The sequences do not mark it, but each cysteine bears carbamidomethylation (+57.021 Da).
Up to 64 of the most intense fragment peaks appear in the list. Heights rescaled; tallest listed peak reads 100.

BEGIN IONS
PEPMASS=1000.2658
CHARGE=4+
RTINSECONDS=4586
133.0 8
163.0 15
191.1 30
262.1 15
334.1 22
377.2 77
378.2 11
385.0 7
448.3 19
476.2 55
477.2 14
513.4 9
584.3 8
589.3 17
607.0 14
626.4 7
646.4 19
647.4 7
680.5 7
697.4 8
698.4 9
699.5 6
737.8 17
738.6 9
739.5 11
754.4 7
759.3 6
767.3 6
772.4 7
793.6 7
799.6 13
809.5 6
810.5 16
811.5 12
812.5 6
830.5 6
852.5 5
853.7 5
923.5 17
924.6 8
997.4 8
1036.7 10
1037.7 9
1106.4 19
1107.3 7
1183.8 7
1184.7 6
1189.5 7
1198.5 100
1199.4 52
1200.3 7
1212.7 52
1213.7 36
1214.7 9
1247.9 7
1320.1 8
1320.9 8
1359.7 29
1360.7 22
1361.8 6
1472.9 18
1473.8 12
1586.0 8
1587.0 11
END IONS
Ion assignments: 191.1 [b1], 262.1 [b2], 377.2 [b3], 378.2 [b3 M+1], 448.3 [a4], 476.2 [b4], 477.2 [b4 M+1], 589.3 [b5], 607.0 [y10²⁺], 646.4 [b6], 647.4 [b6 M+1], 680.5 [y11²⁺], 737.8 [y19³⁺], 759.3 [b7], 830.5 [y6], 1106.4 [y19²⁺], 1198.5 [y21²⁺], 1212.7 [y10], 1213.7 [y10 M+1], 1247.9 [y22²⁺], 1320.1 [b25²⁺ or y24²⁺], 1359.7 [y11], 1472.9 [y12], 1473.8 [y12 M+1], 1586.0 [y13]
Proposed peptide: (+43.01)-FADVLGLEEETLGSVPSPACALLLLFPLTAQHENFR
Probability correct: 40%
Next best: none of these 60%

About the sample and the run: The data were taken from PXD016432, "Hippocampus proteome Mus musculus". Sample from Mus musculus. The proteins underwent trypsin digestion. Fragmentation by HCD; spectra measured on Orbitrap Fusion ETD. Expect fragment mass errors of up to 0.5 m/z.